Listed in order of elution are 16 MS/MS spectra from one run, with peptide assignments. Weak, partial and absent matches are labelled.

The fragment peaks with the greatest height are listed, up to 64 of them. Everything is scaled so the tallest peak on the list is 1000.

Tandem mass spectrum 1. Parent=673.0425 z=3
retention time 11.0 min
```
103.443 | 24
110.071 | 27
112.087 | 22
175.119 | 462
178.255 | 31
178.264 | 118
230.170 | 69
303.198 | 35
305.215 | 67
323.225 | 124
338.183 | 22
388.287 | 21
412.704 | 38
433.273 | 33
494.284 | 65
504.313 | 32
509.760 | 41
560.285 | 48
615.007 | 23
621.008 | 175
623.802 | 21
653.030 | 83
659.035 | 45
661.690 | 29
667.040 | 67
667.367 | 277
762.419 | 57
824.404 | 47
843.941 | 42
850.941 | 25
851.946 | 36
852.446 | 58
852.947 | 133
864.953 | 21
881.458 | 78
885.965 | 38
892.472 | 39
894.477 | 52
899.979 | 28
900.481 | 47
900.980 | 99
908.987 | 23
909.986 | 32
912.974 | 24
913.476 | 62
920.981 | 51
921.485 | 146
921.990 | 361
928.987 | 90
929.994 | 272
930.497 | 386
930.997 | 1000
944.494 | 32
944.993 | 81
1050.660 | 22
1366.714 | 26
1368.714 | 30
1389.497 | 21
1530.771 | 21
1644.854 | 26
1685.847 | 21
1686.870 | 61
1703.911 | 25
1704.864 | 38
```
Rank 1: [TMTpro]-QAK[TMTpro]QESNEYRR, high, 99%
Monoisotopic mass: 2016.0998 Da | Precursor mass error: +2.9 ppm | Bonds covered: 6 of 10 | From protein: Vimentin (Vim, P20152) | Position in protein: 311-321
Labelled peaks: 175.119 = y1+ | 494.284 = y3+ | 824.404 = y6+ | 412.704 = y6++ | 433.273 = b1+ | 504.313 = b2+ | 762.419 = b8++ | 1686.870 = b9+ | 843.941 = b9++ | 921.990 = b10++ | 913.476 = b10-NH3++ | 667.040 = precursor-H2O+++ | 667.367 = precursor-NH3+++ | 112.087 = immonium R-NH3 | 305.215 = intact tag

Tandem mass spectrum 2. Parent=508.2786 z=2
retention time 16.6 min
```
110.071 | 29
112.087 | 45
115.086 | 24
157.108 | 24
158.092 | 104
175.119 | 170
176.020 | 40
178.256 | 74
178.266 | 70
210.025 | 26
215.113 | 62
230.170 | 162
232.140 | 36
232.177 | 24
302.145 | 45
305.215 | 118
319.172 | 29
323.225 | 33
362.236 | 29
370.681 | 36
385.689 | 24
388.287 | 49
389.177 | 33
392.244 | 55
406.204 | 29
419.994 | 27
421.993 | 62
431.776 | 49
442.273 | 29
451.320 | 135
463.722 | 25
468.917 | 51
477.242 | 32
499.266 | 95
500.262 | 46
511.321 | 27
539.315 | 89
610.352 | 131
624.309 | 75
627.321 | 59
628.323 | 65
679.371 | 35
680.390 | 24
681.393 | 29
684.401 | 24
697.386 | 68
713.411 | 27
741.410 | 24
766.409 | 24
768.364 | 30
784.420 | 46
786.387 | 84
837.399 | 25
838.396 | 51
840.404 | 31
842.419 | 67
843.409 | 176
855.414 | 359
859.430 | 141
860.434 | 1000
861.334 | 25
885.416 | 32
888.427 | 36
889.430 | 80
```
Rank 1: [TMTpro]-SFASSGR, high, 99%
Monoisotopic mass: 1014.5419 Da | Precursor mass error: +0.7 ppm | Bonds covered: 6 of 6 | From protein: Protein phosphatase Mn(2+)-dependent 1K (Ppm1k, Q8BXN7) | Position in protein: 364-370
Labelled peaks: 175.119 = y1+ | 232.140 = y2+ | 319.172 = y3+ | 406.204 = y4+ | 477.242 = y5+ | 624.309 = y6+ | 392.244 = b1+ | 539.315 = b2+ | 610.352 = b3+ | 697.386 = b4+ | 784.420 = b5+ | 157.108 = y1-H2O+ | 158.092 = y1-NH3+ | 215.113 = y2-NH3+ | 302.145 = y3-NH3+ | 389.177 = y4-NH3+ | 679.371 = b4-H2O+ | 766.409 = b5-H2O+ | 511.321 = a2+ | 112.087 = immonium R-NH3 | 305.215 = intact tag

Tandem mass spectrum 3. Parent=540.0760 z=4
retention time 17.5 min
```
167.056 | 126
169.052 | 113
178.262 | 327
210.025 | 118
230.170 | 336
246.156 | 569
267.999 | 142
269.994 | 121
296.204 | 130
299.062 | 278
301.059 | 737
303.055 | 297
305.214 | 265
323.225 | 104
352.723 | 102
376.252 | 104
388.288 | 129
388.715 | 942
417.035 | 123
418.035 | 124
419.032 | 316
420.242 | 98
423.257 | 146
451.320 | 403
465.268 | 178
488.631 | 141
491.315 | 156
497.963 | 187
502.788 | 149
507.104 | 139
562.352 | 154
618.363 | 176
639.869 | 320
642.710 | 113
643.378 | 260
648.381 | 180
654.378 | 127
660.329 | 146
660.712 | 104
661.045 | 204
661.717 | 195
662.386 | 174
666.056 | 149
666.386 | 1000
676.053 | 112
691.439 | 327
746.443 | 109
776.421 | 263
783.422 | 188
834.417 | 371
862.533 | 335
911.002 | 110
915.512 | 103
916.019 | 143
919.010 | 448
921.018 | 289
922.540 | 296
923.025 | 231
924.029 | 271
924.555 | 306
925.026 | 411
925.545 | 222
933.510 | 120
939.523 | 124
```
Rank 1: [TMTpro]-READSK[TMTpro]PVSQK[TMTpro], fairly high, 90%
Monoisotopic mass: 2156.2735 Da | Precursor mass error: +0.6 ppm | Bonds covered: 4 of 10 | From protein: BAG family molecular chaperone regulator 3 (Bag3, Q9JLV1) | Position in protein: 349-359
Labelled peaks: 451.320 = y1+ | 862.533 = y5+ | 691.439 = y7++ | 776.421 = b4+ | 388.715 = b4++ | 648.381 = b6++ | 746.443 = b8++ | 497.963 = b8+++ | 423.257 = y5-NH3++ | 643.378 = b3-H2O+ | 639.869 = b6-NH3++ | 305.214 = intact tag

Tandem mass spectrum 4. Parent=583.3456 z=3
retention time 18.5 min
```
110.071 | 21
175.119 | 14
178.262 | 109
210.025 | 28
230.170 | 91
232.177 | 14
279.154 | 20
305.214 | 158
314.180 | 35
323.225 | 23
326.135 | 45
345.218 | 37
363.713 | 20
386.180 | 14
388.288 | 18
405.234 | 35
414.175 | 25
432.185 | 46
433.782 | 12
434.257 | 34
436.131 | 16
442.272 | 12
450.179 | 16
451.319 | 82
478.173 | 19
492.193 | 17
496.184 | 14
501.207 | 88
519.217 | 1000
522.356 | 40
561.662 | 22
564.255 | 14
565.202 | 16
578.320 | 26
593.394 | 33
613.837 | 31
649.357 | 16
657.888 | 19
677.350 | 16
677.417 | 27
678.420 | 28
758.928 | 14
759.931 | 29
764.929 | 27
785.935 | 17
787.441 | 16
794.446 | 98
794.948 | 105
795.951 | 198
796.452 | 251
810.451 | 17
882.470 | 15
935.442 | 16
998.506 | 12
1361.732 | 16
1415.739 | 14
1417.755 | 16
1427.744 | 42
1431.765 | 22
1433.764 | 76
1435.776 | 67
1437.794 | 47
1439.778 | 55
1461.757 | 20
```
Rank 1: [TMTpro]-EK[TMTpro]C[Carbamidomethyl]EAAK[TMTpro], fairly high, 90%
Monoisotopic mass: 1747.0120 Da | Precursor mass error: +1.7 ppm | Bonds covered: 5 of 6 | From protein: Vigilin (Hdlbp, Q8VDJ3) | Position in protein: 958-964
Labelled peaks: 451.319 = y1+ | 522.356 = y2+ | 593.394 = y3+ | 882.470 = y5+ | 657.888 = y6++ | 434.257 = b1+ | 433.782 = b2++ | 578.320 = b4++ | 613.837 = b5++ | 649.357 = b6++ | 305.214 = intact tag

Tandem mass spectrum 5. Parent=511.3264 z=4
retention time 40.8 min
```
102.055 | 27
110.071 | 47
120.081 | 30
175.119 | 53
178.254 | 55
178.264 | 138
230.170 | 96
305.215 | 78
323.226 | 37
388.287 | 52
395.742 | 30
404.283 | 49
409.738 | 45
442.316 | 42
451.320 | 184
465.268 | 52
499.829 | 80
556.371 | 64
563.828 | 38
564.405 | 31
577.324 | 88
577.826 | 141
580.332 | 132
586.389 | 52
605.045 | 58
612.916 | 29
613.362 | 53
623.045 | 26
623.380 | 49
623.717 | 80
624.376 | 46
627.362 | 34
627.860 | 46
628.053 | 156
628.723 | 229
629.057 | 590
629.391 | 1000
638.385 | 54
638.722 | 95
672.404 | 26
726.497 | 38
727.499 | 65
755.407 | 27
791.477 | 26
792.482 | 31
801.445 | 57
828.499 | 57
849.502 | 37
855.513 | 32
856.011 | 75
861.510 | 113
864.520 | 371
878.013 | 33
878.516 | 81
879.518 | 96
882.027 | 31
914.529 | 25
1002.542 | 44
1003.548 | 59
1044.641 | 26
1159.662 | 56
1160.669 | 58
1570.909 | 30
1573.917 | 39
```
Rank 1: [TMTpro]-VREELIDK[TMTpro]K[TMTpro], fairly high, 90%
Monoisotopic mass: 2041.2717 Da | Precursor mass error: +2.3 ppm | Bonds covered: 6 of 8 | From protein: Isoleucine--tRNA ligase, cytoplasmic (Iars1, Q8BU30) | Position in protein: 809-817
Labelled peaks: 451.320 = y1+ | 442.316 = y2++ | 499.829 = y3++ | 556.371 = y4++ | 612.916 = y5++ | 404.283 = b1+ | 409.738 = b4++ | 1044.641 = b6+ | 1159.662 = b7+ | 580.332 = b7++ | 672.404 = b3-NH3+ | 801.445 = b4-NH3+ | 914.529 = b5-NH3+ | 102.055 = immonium E | 305.215 = intact tag | 1160.669 = b7+ iso1

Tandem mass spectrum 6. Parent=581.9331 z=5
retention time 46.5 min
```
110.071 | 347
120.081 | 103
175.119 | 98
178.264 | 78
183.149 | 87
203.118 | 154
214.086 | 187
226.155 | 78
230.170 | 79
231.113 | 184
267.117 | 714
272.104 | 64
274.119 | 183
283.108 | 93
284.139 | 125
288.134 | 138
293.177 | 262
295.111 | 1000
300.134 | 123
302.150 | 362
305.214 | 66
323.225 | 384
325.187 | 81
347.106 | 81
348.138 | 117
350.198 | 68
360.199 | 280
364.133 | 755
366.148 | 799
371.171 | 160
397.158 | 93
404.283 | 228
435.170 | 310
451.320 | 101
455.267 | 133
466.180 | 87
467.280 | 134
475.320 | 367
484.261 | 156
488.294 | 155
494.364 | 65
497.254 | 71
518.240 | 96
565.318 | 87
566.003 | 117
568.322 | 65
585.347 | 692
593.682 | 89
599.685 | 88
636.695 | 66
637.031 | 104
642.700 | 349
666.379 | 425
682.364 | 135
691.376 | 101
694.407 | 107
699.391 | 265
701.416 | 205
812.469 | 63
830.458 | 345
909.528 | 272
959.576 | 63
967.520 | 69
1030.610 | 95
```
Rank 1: [TMTpro]-VAPEEHPTLLTEAPLNPK[TMTpro]ANR, fairly high, 90%
Monoisotopic mass: 2904.6318 Da | Precursor mass error: -0.9 ppm | Bonds covered: 7 of 20
Labelled peaks: 175.119 = y1+ | 360.199 = y3+ | 404.283 = b1+ | 475.320 = b2+ | 701.416 = b4+ | 830.458 = b5+ | 967.520 = b6+ | 484.261 = b6++ | 110.071 = immonium H | 305.214 = intact tag

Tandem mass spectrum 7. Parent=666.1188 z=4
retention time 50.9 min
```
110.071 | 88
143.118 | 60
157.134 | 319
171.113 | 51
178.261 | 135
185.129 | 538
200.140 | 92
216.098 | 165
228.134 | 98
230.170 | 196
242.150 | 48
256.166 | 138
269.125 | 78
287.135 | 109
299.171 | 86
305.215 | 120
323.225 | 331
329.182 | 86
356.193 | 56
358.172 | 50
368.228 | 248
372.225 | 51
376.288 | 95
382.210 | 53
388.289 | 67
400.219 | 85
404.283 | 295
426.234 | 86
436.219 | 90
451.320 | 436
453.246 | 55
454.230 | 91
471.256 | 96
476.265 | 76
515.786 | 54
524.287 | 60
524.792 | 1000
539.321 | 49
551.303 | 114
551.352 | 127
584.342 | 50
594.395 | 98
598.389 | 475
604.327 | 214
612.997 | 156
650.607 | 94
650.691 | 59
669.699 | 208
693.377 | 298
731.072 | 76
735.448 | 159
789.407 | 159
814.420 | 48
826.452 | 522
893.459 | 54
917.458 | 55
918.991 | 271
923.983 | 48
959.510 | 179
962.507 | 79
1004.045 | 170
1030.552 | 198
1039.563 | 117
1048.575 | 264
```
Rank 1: [TMTpro]-IAATNLAGIGQPSDPSEHFK[TMTpro], fairly high, 90%
Monoisotopic mass: 2660.4419 Da | Precursor mass error: +1.6 ppm | Bonds covered: 5 of 19 | From protein: Myomesin 2 (Myom2, Q14BI5) | Position in protein: 785-804
Labelled peaks: 451.320 = y1+ | 598.389 = y2+ | 735.448 = y3+ | 368.228 = y3++ | 476.265 = y5++ | 1048.575 = y6+ | 524.792 = y6++ | 515.786 = y6-H2O++ | 814.420 = y12-H2O++ | 228.134 = internal GIG | 242.150 = internal LAG | 269.125 = internal ATN-H2O | 287.135 = internal ATN | 299.171 = internal NLA | 329.182 = internal TNL | 356.193 = internal NLAG | 358.172 = internal AATN | 400.219 = internal ATNL | 110.071 = immonium H | 305.215 = intact tag

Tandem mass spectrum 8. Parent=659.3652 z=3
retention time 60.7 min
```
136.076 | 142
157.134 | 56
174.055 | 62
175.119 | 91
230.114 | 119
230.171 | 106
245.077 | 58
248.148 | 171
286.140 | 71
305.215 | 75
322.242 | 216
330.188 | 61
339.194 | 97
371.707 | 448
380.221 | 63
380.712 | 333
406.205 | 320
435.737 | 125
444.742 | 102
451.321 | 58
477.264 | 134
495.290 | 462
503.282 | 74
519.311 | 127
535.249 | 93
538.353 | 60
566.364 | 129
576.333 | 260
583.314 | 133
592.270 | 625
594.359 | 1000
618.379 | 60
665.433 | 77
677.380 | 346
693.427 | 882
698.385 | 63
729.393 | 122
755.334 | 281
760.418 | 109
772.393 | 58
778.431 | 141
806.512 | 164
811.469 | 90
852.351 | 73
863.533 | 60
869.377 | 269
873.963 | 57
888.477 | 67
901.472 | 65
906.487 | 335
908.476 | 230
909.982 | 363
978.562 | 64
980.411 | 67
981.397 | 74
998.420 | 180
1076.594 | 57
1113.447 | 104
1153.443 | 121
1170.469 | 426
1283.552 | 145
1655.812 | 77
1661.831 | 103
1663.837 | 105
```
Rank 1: [TMTpro]-VDVFREDLC[Carbamidomethyl]SK[TMTpro], fairly high, 90%
Monoisotopic mass: 1975.0694 Da | Precursor mass error: +2.2 ppm | Bonds covered: 6 of 10 | From protein: Proteasome activator complex subunit 1 (Psme1, P97371) | Position in protein: 14-24
Labelled peaks: 451.321 = y1+ | 538.353 = y2+ | 698.385 = y3+ | 811.469 = y4+ | 729.393 = y9++ | 519.311 = b2+ | 618.379 = b3+ | 583.314 = b7++ | 908.476 = y5-H2O+ | 305.215 = intact tag

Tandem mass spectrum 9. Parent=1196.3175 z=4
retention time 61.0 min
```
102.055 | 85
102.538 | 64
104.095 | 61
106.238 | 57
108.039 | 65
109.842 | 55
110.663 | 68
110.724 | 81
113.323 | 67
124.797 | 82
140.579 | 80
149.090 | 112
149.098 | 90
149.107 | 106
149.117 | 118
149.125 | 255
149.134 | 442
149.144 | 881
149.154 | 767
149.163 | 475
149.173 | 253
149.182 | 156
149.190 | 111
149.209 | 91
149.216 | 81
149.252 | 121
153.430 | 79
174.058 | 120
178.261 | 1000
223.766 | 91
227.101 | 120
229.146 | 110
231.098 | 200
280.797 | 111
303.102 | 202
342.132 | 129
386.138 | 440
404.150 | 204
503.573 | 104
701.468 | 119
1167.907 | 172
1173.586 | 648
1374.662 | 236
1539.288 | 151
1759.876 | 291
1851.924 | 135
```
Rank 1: [Acetyl]-METEQPEETFPNTETNGEFGK[TMTpro]RPAEDMEEEQAFK[TMTpro]R, low, 60%
Labelled peaks: 1539.288 = y21++ | 1759.876 = y25++ | 1173.586 = y25+++ | 1374.662 = y30+++ | 174.058 = b1+ | 303.102 = b2+ | 404.150 = b3+ | 386.138 = b3-H2O+ | 102.055 = immonium E

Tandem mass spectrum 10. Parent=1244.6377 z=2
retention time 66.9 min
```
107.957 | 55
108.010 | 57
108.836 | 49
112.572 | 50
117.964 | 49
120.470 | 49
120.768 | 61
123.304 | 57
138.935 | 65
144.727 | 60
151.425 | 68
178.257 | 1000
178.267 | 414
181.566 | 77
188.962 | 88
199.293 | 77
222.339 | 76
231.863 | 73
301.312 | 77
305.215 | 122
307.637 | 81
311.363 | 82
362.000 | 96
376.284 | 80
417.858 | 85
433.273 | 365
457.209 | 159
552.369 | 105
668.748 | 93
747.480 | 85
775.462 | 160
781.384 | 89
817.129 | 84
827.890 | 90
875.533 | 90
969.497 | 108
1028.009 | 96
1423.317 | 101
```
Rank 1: [TMTpro]-QITQVYGFYDEC[Carbamidomethyl]QTK[TMTpro], fairly high, 90%
Monoisotopic mass: 2487.2601 Da | Precursor mass error: +0.3 ppm | Bonds covered: 4 of 14 | From protein: Serine/threonine-protein phosphatase 6 catalytic subunit (Ppp6c, Q9CQR6) | Position in protein: 118-132
Labelled peaks: 552.369 = y2+ | 969.497 = y5+ | 433.273 = b1+ | 775.462 = b4+ | 305.215 = intact tag

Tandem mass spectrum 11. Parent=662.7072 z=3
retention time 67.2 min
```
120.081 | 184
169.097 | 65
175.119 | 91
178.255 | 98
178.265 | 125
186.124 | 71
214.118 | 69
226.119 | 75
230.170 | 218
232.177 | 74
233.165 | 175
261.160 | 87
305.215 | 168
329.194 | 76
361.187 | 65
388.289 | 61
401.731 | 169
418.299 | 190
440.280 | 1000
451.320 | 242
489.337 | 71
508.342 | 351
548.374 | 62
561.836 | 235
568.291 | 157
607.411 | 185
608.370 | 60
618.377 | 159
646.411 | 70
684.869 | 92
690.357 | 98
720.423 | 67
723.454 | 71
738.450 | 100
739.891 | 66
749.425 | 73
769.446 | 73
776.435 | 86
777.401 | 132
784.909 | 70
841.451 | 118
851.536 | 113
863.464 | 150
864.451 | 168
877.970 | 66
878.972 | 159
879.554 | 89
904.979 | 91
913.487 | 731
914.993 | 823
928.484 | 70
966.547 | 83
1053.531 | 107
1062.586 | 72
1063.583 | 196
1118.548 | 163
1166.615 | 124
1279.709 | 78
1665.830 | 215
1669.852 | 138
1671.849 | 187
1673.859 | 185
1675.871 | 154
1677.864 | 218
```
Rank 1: [TMTpro]-LAEMDRDLMVGK[TMTpro], high, 99%
Monoisotopic mass: 1985.0935 Da | Precursor mass error: +3.2 ppm | Bonds covered: 10 of 11 | From protein: Protein LZIC (Lzic, Q8K3C3) | Position in protein: 110-121
Labelled peaks: 451.320 = y1+ | 508.342 = y2+ | 607.411 = y3+ | 738.450 = y4+ | 851.536 = y5+ | 561.836 = y7++ | 684.869 = y9++ | 784.909 = y11++ | 418.299 = b1+ | 489.337 = b2+ | 618.377 = b3+ | 749.425 = b4+ | 864.451 = b5+ | 568.291 = b7++ | 690.357 = b9++ | 739.891 = b10++ | 1118.548 = b7-NH3+ | 305.215 = intact tag

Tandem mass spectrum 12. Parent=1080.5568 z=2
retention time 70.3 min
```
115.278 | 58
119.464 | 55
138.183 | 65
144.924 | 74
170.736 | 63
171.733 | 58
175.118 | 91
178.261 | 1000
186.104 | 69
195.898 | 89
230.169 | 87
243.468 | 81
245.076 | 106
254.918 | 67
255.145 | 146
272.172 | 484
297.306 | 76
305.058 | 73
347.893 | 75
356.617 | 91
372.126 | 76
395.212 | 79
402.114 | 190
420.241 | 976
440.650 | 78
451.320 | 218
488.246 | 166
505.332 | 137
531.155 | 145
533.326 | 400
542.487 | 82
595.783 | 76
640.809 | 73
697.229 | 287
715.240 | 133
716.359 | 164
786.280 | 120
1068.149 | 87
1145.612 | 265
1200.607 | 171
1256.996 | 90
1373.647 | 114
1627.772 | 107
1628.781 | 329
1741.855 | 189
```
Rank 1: [TMTpro]-DLPSAGDEILEVESEPR, fairly high, 90%
Monoisotopic mass: 2159.0918 Da | Precursor mass error: +3.3 ppm | Bonds covered: 7 of 16 | From protein: Translation initiation factor IF-2, mitochondrial (Mtif2, Q91YJ5) | Position in protein: 423-439
Labelled peaks: 175.118 = y1+ | 272.172 = y2+ | 488.246 = y4+ | 716.359 = y6+ | 1200.607 = y10+ | 1627.772 = y15+ | 420.241 = b1+ | 533.326 = b2+ | 255.145 = y2-NH3+ | 505.332 = a2+

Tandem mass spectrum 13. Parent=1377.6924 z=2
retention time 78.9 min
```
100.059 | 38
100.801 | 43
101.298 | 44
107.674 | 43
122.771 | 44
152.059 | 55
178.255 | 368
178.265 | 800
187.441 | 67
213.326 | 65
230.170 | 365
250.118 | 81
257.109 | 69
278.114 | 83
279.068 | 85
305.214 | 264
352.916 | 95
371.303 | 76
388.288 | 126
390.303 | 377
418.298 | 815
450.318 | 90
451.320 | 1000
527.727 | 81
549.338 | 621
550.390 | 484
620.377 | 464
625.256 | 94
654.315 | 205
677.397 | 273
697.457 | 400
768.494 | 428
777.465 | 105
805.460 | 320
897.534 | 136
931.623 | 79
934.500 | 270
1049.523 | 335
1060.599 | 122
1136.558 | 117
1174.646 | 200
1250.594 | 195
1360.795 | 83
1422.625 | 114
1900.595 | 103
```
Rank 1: [TMTpro]-LMAGQEDSNGC[Carbamidomethyl]INYEAFVK[TMTpro], high, 99%
Monoisotopic mass: 2753.3650 Da | Precursor mass error: +1.9 ppm | Bonds covered: 16 of 18 | From protein: Myosin light chain 3 (Myl3, P09542) | Position in protein: 181-199
Labelled peaks: 451.320 = y1+ | 550.390 = y2+ | 697.457 = y3+ | 768.494 = y4+ | 897.534 = y5+ | 1060.599 = y6+ | 1174.646 = y7+ | 418.298 = b1+ | 549.338 = b2+ | 620.377 = b3+ | 677.397 = b4+ | 805.460 = b5+ | 934.500 = b6+ | 1049.523 = b7+ | 1136.558 = b8+ | 1250.594 = b9+ | 390.303 = a1+ | 777.465 = a5+ | 250.118 = internal NY-CO | 278.114 = internal NY | 305.214 = intact tag

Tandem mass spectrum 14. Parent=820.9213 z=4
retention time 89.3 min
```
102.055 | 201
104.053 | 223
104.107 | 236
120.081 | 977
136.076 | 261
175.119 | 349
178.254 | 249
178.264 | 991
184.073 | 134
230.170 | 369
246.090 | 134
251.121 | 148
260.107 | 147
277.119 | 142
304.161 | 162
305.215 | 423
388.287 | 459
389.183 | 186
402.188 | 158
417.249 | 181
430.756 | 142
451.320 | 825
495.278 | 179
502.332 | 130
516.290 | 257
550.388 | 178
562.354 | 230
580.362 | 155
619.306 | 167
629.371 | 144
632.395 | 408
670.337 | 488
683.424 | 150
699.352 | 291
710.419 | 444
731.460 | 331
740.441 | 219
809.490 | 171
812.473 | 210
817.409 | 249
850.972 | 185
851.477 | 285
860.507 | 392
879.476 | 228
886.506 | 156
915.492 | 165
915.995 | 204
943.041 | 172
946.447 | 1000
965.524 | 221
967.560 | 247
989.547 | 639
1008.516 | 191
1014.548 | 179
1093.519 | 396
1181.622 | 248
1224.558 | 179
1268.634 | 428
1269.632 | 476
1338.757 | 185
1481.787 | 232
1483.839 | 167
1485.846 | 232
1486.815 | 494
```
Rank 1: [TMTpro]-SYDFEFMQVEK[TMTpro]PYESYIGANVR, high, 99%
Monoisotopic mass: 3279.6407 Da | Precursor mass error: +4.7 ppm | Bonds covered: 13 of 21 | From protein: Vacuolar protein sorting-associated protein 26A (Vps26a, P40336) | Position in protein: 106-127
Labelled peaks: 175.119 = y1+ | 516.290 = y5+ | 629.371 = y6+ | 879.476 = y8+ | 1008.516 = y9+ | 1268.634 = y11+ | 850.972 = y12++ | 915.492 = y13++ | 670.337 = b3+ | 817.409 = b4+ | 946.447 = b5+ | 1093.519 = b6+ | 1224.558 = b7+ | 102.055 = immonium E | 104.053 = immonium M | 120.081 = immonium F | 136.076 = immonium Y | 305.215 = intact tag | 851.477 = y12++ iso1 | 915.995 = y13++ iso1 | 1269.632 = y11+ iso1

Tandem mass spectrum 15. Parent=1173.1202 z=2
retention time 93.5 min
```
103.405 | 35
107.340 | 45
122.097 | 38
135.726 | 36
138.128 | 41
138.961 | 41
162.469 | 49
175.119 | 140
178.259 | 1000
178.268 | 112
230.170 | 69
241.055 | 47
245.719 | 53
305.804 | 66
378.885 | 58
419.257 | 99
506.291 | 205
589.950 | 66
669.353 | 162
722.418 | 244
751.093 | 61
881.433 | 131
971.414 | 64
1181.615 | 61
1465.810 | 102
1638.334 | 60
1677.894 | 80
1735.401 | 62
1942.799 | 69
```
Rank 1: [TMTpro]-NSYPDLAVGSLSDSVTIFR, fairly high, 90%
Monoisotopic mass: 2344.2235 Da | Precursor mass error: +1.0 ppm | Bonds covered: 7 of 18
Labelled peaks: 175.119 = y1+ | 722.418 = y6+ | 1181.615 = y11+ | 419.257 = b1+ | 506.291 = b2+ | 669.353 = b3+ | 881.433 = b5+

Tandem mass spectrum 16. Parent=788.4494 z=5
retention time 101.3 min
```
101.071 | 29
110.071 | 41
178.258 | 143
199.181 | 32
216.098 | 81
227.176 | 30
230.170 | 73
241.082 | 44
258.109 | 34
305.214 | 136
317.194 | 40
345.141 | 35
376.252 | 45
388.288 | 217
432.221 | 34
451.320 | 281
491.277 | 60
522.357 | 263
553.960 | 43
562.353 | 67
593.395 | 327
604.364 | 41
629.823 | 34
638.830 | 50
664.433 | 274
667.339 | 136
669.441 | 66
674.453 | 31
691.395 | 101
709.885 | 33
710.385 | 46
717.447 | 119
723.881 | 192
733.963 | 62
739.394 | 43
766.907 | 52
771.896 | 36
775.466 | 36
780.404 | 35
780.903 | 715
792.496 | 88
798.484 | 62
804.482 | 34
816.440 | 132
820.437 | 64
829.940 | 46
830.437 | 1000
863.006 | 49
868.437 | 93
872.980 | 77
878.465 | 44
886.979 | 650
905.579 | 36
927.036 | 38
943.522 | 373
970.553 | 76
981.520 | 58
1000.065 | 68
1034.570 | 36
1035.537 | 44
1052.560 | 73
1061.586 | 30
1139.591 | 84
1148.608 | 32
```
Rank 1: [TMTpro]-AYAEELASHGLNVILISQEEEK[TMTpro]LQAAAK[TMTpro], high, 99%
Monoisotopic mass: 3937.1982 Da | Precursor mass error: +3.1 ppm | Bonds covered: 25 of 27 | From protein: Inactive hydroxysteroid dehydrogenase-like protein 1 (Hsdl1, Q8BTX9) | Position in protein: 82-109
Labelled peaks: 451.320 = y1+ | 522.357 = y2+ | 593.395 = y3+ | 664.433 = y4+ | 792.496 = y5+ | 905.579 = y6+ | 669.441 = y7++ | 733.963 = y8++ | 798.484 = y9++ | 863.006 = y10++ | 927.036 = y11++ | 970.553 = y12++ | 376.252 = b1+ | 739.394 = b4+ | 868.437 = b5+ | 981.520 = b6+ | 1052.560 = b7+ | 1139.591 = b8+ | 638.830 = b9++ | 667.339 = b10++ | 723.881 = b11++ | 780.903 = b12++ | 830.437 = b13++ | 886.979 = b14++ | 943.522 = b15++ | 1000.065 = b16++ | 775.466 = y5-NH3+ | 629.823 = b9-H2O++ | 771.896 = b12-H2O++ | 878.465 = b14-NH3++ | 1034.570 = b17-H2O++ | 199.181 = internal IL-CO | 216.098 = internal SQ | 227.176 = internal IL | 258.109 = internal QE | 345.141 = internal SQE | 562.353 = internal EK[TMTpro] | 674.453 = internal K[TMTpro]LQ | 691.395 = internal EEK[TMTpro] | 804.482 = internal EEK[TMTpro]L | 820.437 = internal EEEK[TMTpro] | 101.071 = immonium Q | 110.071 = immonium H | 305.214 = intact tag

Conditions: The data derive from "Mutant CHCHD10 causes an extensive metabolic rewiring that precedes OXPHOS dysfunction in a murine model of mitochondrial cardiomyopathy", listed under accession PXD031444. Organism of origin: Mus musculus. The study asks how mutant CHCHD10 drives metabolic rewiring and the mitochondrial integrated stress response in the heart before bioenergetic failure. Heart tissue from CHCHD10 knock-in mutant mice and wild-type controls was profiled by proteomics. Sample details: material: heart. Digestion was done with trypsin. Instrument: Orbitrap Fusion Lumos; fragmentation: HCD.